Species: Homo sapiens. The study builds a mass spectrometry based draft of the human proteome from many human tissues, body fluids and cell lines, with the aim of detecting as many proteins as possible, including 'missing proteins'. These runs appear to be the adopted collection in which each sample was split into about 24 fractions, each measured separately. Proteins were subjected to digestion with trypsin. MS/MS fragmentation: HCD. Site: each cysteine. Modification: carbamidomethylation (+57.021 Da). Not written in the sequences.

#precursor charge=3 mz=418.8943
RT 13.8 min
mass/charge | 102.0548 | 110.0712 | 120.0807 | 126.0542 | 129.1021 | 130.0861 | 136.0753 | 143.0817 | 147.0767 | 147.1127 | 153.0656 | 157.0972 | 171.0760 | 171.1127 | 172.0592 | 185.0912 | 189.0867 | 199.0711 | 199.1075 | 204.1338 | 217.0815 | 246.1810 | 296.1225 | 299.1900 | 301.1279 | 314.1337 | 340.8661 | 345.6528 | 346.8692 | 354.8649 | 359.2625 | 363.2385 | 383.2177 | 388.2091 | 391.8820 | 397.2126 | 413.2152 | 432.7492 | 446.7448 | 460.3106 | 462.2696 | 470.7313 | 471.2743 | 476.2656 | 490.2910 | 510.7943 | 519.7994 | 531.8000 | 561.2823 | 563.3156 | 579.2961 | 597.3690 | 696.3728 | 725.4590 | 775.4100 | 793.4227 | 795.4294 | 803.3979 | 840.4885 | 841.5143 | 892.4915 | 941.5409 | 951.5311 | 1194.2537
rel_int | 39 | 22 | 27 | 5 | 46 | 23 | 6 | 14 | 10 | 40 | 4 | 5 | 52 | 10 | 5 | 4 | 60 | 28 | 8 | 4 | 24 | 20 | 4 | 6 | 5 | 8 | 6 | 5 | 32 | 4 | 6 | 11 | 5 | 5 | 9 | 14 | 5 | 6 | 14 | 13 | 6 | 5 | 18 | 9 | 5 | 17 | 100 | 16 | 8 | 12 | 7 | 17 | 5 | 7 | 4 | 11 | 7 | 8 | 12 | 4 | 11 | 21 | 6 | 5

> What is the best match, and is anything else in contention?
1. [+42.0106]-SSPTDKHTLVK [99%]

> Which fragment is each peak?
147.1127: y1 +K
246.1810: y2 +V
359.2625: y3 +L
460.3106: y4 +T
597.3690: y5 +H
299.1900: y5++
725.4590: y6 +K
363.2385: y6++
840.4885: y7 +D
941.5409: y8 +T
471.2743: y8++
519.7994: y9++ +P
346.8692: y9+++
563.3156: y10++ +S
217.0815: b2 +[+42.0106]-SS
314.1337: b3 +P
129.1021: y1-H2O
130.0861: y1-NH3
462.2696: y8-H2O++
510.7943: y9-H2O++
199.0711: b2-H2O
296.1225: b3-H2O
102.0548: a1
189.0867: a2
413.2152: parent-NH3+++
157.0972: int SP-CO
171.1127: int PT-CO
185.0912: int SP
199.1075: int PT
110.0712: imm. H